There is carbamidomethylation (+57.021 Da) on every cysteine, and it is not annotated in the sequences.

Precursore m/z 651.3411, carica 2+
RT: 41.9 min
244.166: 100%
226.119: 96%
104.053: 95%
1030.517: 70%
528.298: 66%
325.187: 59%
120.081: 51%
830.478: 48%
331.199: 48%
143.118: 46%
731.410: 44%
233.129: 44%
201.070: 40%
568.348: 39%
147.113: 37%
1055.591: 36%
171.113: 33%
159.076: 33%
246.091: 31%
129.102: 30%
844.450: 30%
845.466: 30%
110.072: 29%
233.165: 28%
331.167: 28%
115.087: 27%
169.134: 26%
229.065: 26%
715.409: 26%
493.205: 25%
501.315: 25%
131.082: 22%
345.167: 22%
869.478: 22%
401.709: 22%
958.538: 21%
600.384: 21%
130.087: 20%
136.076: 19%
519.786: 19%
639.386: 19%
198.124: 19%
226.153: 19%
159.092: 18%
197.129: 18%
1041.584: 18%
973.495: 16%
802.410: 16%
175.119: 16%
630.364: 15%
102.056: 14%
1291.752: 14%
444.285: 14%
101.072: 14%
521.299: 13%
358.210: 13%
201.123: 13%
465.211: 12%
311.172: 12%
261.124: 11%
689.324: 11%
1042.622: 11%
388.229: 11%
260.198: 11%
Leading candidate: SALGEEDVLNVR (confident, 99%)
Mods: none; Chemical formula: C54H92N16O21; Calculated monoisotopic mass: 1300.6623 Da; Bond coverage: 9 of 11; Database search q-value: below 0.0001
Ion assignments: 102.056 imm(E); 131.082 a2; 159.076 b2; 175.119 y1; 244.166 a3; 311.172 b4-H2O; 358.210 y6 2+; 388.229 y3; 501.315 y4; 600.384 y5; 715.409 y6; 844.450 y7; 973.495 y8; 1030.517 y9
Apparently also in the isolation window: MNPQVTWISPK (2+), giving 147.113 y1; 246.091 b2; 331.199 y3; 444.285 y4; 630.364 y5; 731.410 y6; 830.478 y7; 958.538 y8; 1055.591 y9

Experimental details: The digest was prepared with trypsin. Fragmentation: HCD.